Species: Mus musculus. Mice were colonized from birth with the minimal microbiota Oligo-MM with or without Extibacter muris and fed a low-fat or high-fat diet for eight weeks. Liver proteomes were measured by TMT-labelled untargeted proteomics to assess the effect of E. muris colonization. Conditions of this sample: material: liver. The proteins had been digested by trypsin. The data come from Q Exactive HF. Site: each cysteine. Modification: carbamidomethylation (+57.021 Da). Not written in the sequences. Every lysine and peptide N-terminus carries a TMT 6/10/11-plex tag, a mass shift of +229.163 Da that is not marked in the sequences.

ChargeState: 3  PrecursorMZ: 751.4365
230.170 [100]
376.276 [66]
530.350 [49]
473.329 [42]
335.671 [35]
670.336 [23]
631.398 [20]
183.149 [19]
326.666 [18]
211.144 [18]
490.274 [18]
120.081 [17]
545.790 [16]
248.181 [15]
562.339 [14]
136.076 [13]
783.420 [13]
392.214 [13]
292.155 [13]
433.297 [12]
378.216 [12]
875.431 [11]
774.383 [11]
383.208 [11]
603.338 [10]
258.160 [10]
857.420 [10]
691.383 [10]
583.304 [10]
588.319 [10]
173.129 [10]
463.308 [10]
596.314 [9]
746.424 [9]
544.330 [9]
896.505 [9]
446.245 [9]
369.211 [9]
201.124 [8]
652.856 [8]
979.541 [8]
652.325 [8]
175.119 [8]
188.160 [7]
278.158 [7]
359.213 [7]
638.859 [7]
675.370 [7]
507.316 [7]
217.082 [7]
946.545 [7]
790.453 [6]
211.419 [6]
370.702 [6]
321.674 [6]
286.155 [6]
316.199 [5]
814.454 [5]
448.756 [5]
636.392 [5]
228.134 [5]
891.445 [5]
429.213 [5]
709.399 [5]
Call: ESHSILTPLVSLDTPGK (confidence 99%)
PTMs: only the fixed ones | Error: +2.1 ppm | Matched intensity: 60% | Cleavages seen: 12 of 16 | Protein match: Glyoxalase domain-containing protein 4 (Glod4, Q9CPV4) | Taxon: Mus musculus | Observed mass: 2251.288 Da
Ions assigned:
230.170 [100] "cleaved tag"
376.276 [66] "y1"
530.350 [49] "y3"
473.329 [42] "unassigned"
335.671 [35] "b4^2"
670.336 [23] "b4"
631.398 [20] "y4"
183.149 [19] "internal PL-CO"
326.666 [18] "b4-H2O^2"
211.144 [18] "internal PL"
490.274 [18] "b7-H2O^2"
120.081 [17] "unassigned"
545.790 [16] "unassigned"
248.181 [15] "unassigned"
562.339 [14] "unassigned"
136.076 [13] "unassigned"
783.420 [13] "b5"
392.214 [13] "b5^2"
292.155 [13] "b3^2"
433.297 [12] "y2"
378.216 [12] "unassigned"
875.431 [11] "unassigned"
774.383 [11] "unassigned"
383.208 [11] "b5-H2O^2"
603.338 [10] "unassigned"
258.160 [10] "unassigned"
857.420 [10] "unassigned"
691.383 [10] "unassigned"
583.304 [10] "b3"
588.319 [10] "unassigned"
173.129 [10] "internal SI-CO"
463.308 [10] "unassigned"
596.314 [9] "unassigned"
746.424 [9] "y5"
544.330 [9] "unassigned"
896.505 [9] "b6"
446.245 [9] "b2"
369.211 [9] "unassigned"
201.124 [8] "internal SI"
652.856 [8] "unassigned"
979.541 [8] "b7-H2O"
652.325 [8] "b4-H2O"
175.119 [8] "unassigned"
188.160 [7] "unassigned"
278.158 [7] "unassigned"
359.213 [7] "b1"
638.859 [7] "unassigned"
675.370 [7] "unassigned"
507.316 [7] "unassigned"
217.082 [7] "internal DT"
946.545 [7] "y7"
790.453 [6] "unassigned"
211.419 [6] "unassigned"
370.702 [6] "unassigned"
321.674 [6] "unassigned"
286.155 [6] "unassigned"
316.199 [5] "y4^2"
814.454 [5] "unassigned"
448.756 [5] "b6^2"
636.392 [5] "unassigned"
228.134 [5] "unassigned"
891.445 [5] "unassigned"
429.213 [5] "unassigned"
709.399 [5] "unassigned"